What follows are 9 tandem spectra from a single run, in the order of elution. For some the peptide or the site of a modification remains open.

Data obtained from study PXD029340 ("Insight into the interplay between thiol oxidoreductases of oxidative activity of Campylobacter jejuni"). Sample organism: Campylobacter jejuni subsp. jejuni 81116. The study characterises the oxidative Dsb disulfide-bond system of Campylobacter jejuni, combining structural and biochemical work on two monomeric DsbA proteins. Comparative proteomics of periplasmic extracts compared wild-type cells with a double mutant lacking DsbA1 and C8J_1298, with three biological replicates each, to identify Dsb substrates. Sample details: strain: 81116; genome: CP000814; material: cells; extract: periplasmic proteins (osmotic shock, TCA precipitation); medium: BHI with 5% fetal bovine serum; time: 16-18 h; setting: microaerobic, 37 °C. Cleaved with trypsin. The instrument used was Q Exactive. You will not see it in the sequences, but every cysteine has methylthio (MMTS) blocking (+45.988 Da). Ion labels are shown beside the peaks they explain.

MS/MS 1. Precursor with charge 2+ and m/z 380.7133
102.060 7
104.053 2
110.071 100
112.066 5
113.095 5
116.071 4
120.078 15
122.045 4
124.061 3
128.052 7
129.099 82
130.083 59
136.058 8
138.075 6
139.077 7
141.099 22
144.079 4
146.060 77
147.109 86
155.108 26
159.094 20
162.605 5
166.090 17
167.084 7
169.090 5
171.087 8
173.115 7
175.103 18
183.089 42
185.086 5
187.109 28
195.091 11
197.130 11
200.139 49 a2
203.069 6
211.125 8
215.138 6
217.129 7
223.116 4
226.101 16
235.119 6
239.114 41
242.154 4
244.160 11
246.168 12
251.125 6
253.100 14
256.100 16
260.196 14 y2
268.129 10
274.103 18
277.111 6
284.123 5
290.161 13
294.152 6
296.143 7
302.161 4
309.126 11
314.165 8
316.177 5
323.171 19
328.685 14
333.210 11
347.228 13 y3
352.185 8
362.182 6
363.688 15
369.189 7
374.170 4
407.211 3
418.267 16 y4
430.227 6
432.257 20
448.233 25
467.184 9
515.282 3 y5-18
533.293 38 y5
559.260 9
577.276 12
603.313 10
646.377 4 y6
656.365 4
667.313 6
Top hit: NIDASLK (probable, 90%)

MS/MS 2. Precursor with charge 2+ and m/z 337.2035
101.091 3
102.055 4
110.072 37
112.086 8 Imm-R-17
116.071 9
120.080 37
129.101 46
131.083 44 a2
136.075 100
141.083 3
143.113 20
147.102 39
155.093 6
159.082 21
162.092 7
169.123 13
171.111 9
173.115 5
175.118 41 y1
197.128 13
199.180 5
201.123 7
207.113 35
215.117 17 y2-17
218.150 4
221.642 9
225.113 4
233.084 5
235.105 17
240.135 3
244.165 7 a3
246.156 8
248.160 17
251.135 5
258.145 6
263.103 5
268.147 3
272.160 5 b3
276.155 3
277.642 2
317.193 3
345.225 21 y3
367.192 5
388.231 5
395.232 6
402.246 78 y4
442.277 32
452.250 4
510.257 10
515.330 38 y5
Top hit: SAIGLGR (uncertain, 55%)

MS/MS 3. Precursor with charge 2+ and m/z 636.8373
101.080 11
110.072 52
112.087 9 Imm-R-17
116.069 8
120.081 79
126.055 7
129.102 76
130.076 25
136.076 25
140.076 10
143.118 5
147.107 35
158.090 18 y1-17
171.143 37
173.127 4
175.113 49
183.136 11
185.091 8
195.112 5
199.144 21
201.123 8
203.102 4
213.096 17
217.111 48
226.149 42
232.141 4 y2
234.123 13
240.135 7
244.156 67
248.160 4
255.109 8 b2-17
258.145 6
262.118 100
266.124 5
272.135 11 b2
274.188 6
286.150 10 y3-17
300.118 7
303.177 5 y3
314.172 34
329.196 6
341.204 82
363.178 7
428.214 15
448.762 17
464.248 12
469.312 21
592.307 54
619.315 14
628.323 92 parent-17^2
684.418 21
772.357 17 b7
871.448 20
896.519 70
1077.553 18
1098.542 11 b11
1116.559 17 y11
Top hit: RDESVNAVVAGR (probable, 85%)

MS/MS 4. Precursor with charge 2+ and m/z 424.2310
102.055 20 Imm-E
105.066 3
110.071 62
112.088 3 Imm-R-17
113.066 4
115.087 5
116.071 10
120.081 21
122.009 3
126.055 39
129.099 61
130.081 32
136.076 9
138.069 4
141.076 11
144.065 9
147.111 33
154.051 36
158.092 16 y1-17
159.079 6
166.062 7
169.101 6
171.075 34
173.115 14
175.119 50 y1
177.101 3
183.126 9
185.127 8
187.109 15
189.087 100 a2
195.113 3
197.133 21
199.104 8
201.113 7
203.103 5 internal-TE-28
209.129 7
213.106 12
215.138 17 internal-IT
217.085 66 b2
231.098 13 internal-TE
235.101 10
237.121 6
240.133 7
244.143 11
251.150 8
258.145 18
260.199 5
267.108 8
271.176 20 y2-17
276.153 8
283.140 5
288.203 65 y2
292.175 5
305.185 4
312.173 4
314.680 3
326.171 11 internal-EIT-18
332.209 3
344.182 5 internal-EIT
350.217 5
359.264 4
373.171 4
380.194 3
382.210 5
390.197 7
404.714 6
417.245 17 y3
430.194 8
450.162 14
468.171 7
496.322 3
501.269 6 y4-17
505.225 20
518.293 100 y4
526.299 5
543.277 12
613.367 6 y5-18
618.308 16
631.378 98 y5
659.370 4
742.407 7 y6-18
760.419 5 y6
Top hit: SEITELR (secure, 98%)

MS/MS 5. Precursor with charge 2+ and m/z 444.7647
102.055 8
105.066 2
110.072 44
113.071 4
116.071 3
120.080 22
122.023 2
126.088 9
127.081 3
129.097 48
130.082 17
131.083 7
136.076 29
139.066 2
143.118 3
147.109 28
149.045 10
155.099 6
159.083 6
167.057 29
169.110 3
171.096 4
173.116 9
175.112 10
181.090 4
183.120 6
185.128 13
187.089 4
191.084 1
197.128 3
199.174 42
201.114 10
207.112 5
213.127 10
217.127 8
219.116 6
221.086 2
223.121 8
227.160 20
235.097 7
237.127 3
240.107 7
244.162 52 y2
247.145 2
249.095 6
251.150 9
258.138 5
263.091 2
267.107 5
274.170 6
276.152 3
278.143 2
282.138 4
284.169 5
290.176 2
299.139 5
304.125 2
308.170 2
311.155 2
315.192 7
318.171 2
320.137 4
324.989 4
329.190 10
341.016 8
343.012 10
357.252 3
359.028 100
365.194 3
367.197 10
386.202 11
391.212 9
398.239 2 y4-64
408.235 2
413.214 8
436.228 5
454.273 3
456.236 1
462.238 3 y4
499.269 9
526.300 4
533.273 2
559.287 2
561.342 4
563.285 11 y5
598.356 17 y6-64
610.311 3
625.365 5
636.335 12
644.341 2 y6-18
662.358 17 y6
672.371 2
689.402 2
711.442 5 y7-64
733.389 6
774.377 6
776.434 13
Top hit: LLVTM(+15.99)APK (uncertain, 55%)

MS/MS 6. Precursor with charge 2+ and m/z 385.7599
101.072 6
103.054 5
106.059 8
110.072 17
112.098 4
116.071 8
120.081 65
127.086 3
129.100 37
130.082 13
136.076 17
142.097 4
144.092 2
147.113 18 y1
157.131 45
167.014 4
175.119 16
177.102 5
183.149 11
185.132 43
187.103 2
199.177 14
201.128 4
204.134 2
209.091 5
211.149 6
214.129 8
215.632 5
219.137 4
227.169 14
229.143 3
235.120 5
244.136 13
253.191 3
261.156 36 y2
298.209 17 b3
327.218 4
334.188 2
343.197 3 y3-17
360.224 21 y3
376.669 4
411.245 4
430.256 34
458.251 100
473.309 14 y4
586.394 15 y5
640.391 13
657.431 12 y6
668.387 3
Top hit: LALLVNK (probable, 90%)

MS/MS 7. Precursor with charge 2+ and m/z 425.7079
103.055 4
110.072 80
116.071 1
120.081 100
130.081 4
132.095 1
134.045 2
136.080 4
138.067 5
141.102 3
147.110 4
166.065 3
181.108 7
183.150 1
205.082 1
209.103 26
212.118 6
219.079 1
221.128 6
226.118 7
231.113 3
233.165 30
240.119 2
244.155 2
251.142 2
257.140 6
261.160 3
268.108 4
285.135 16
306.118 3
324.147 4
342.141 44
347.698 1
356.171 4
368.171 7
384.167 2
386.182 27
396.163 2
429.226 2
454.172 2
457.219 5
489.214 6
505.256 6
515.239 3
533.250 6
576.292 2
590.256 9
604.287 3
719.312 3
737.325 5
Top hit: not identified

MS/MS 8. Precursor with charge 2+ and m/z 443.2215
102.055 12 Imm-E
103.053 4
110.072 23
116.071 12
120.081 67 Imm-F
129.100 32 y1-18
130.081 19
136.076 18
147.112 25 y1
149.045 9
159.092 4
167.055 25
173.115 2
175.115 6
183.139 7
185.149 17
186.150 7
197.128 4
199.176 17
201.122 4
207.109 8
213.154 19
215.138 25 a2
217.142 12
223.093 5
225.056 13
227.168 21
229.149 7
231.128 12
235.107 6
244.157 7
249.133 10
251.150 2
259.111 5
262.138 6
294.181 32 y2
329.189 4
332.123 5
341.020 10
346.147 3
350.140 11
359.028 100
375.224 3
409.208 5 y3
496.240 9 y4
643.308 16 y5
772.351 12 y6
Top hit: IEFSDFK (secure, 98%)

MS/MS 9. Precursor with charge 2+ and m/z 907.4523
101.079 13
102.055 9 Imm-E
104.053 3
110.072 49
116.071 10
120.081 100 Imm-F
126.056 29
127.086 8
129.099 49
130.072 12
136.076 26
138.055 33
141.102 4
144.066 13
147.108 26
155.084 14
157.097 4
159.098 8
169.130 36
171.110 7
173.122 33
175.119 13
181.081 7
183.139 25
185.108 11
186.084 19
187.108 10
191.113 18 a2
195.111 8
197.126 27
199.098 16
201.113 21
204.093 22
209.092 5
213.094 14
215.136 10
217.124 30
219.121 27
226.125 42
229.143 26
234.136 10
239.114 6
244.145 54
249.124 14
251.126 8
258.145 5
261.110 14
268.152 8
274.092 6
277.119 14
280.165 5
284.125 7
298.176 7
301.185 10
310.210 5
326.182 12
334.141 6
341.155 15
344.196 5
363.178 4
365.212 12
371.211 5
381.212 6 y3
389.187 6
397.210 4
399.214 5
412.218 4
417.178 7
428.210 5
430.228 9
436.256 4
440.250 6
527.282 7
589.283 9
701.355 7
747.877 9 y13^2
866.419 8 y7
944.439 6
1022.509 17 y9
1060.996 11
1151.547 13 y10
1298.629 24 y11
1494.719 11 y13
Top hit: FATPVFEGVNIEEFSK (favoured, 65%)